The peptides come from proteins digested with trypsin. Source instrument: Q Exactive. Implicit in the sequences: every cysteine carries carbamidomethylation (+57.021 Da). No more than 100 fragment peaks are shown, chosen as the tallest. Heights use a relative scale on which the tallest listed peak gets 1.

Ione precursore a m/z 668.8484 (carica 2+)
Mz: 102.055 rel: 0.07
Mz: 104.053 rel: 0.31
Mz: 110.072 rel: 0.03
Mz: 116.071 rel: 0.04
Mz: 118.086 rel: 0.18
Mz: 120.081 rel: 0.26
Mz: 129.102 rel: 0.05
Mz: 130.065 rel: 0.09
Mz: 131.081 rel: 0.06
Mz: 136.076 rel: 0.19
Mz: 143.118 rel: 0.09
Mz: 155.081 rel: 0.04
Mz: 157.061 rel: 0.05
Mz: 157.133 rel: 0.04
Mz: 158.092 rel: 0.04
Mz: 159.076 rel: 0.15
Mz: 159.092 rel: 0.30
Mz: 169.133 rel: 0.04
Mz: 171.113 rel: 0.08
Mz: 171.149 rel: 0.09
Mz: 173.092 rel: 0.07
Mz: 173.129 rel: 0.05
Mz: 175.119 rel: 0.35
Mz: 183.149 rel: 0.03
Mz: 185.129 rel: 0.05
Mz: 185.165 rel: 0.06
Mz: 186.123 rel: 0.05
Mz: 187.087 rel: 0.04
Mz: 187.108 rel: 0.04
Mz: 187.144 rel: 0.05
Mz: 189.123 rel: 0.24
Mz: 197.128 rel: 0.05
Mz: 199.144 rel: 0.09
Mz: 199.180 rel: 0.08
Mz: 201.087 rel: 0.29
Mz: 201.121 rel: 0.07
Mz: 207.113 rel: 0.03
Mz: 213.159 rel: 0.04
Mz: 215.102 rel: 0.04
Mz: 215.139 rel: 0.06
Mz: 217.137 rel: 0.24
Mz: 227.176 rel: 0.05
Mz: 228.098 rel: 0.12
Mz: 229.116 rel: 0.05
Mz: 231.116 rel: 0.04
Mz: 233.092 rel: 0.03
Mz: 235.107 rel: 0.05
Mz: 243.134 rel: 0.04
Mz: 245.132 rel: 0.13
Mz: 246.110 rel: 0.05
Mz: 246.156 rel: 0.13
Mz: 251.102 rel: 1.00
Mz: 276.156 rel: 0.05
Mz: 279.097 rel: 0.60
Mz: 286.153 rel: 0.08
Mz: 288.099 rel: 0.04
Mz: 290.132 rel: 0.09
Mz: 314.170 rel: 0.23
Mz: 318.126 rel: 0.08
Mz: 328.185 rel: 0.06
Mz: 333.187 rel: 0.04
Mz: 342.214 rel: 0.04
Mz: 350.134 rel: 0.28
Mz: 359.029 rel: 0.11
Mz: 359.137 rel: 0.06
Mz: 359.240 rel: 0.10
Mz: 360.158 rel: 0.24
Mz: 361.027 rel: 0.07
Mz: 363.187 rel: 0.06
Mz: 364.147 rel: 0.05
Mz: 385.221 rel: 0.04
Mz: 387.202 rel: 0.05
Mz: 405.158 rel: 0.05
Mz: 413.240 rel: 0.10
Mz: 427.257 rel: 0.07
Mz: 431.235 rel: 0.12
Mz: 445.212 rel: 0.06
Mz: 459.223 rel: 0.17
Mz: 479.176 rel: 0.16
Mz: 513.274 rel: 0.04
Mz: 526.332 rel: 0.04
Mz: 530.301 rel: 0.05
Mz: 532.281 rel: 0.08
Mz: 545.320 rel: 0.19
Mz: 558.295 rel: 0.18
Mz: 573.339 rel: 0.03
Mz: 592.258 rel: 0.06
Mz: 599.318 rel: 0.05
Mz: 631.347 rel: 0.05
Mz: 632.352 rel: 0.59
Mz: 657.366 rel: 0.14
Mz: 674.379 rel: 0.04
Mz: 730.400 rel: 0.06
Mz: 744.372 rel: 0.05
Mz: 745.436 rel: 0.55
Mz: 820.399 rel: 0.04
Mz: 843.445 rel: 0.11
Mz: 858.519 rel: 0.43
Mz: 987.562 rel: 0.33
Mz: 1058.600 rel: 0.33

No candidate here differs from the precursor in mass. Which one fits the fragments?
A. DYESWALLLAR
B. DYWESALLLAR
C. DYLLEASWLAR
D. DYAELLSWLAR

Final answer: D, DYAELLSWLAR.

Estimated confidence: confident
Fragment annotation:
102.055	E immonium
136.076	Y immonium
157.133	int LA-CO
158.092	y1-NH3
159.092	W immonium
173.092	int AE-CO
173.129	int LS-CO
175.119	y1
185.129	int LA
199.180	int LL-CO
201.087	int AE
201.121	int LS
207.113	int YA-CO
215.139	int EL-CO
227.176	int LL
235.107	int YA
243.134	int EL
246.156	y2
251.102	a2
279.097	b2
314.170	int AEL
342.214	y3-NH3
350.134	b3
359.240	y3
387.202	int LSW
427.257	int AELL
479.176	b4
545.320	y4
592.258	b5
632.352	y5
745.436	y6
858.519	y7
987.562	y8
1058.600	y9
Another precursor seems to contribute: MLDVVVWMSSAV/2 at m/z 668.83, with y1 118.086, y2 189.123, b2 245.132, y3 276.156, b3 360.158, y4 363.187, b5 558.295, b6 657.366, b7 843.445